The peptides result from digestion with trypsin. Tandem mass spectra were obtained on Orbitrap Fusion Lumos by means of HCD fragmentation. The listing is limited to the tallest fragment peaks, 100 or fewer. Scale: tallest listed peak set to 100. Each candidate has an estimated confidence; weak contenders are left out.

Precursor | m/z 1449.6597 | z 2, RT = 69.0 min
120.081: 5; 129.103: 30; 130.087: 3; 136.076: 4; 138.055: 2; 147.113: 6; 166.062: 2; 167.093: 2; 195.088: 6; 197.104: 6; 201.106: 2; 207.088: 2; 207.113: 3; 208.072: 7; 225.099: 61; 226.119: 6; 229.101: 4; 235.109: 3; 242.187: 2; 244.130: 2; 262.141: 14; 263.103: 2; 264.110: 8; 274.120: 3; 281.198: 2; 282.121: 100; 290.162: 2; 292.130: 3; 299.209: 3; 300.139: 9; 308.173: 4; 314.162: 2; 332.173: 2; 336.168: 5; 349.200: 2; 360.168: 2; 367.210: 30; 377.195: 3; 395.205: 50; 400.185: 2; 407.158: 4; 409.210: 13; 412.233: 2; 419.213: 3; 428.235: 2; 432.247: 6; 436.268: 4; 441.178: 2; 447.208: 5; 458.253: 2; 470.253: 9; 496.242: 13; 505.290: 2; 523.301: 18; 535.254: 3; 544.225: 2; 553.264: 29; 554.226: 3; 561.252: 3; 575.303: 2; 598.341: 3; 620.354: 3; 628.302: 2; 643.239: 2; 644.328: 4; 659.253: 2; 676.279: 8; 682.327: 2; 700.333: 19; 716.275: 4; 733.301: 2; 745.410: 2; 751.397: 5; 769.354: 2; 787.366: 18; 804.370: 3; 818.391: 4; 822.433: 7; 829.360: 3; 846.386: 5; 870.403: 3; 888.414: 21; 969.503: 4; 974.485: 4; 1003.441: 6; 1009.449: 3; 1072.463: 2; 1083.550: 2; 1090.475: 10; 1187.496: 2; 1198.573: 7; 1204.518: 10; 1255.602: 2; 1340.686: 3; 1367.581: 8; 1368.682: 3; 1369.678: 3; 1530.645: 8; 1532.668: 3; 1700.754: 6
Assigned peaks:
| m/z | ion |
|---|---|
| 147.113 | y1 |
| 262.141 | y2 |
| 409.210 | y3 |
| 496.242 | y4 |
| 553.264 | y5 |
| 700.333 | y6 |
| 787.366 | y7 |
| 888.414 | y8 |
| 1003.441 | y9 |
| 1090.475 | y10 |
| 1204.518 | y11 |
| 1367.581 | y12 |
| 1530.645 | y13 |
| 1700.754 | y15 |
| 225.099 | b2 |
| 282.121 | b3 |
| 395.205 | b4 |
| 523.301 | b5 |
| 620.354 | b6 |
| 751.397 | b7 |
| 822.433 | b8 |
| 969.503 | b9 |
| 1083.550 | b10 |
| 1198.573 | b11 |
| 1255.602 | b12 |
| 1368.682 | b13 |
| 129.103 | y1-H2O |
| 130.087 | y1-NH3 |
| 244.130 | y2-H2O |
| 535.254 | y5-H2O |
| 682.327 | y6-H2O |
| 769.354 | y7-H2O |
| 870.403 | y8-H2O |
| 1072.463 | y10-H2O |
| 1187.496 | y11-NH3 |
| 207.088 | b2-H2O |
| 264.110 | b3-H2O |
| 377.195 | b4-H2O |
| 505.290 | b5-H2O |
| 197.104 | a2 |
| 367.210 | a4 |
| 1340.686 | a13 |
| 167.093 | internal HG-CO |
| 195.088 | internal HG |
| 201.106 | internal PM-CO |
| 207.113 | internal SF-CO |
| 229.101 | internal PM |
| 235.109 | internal SF |
| 242.187 | internal LK |
| 263.103 | internal FD |
| 274.120 | internal SFG-H2O |
| 292.130 | internal SFG |
| 299.209 | internal GLK |
| 300.139 | internal PMA |
| 308.173 | internal HGL |
| 400.185 | internal NDGI |
| 407.158 | internal GSFD |
| 428.235 | internal KPMA |
| 436.268 | internal HGLK |
| 441.178 | internal YYN |
| 447.208 | internal PMAF |
| 561.252 | internal PMAFN |
| 676.279 | internal PMAFND |
| 120.081 | F immonium |
| 136.076 | Y immonium |
| 1369.678 | b13 M+1 |
Best match: SHGLKPMAFNDGIYYNSDTSFGSFDK
Est. probability: 0.99
Not ruled out: none in contention
Modifications: none | Chemical formula: C130H184N32O42S | Calculated mass: 2897.2967 Da | Mass error: +2.8 ppm | Bond coverage: 24 of 25 | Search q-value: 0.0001 | Measured neutral mass: 2897.305 Da | Residues whose order the peaks leave open: S1-H2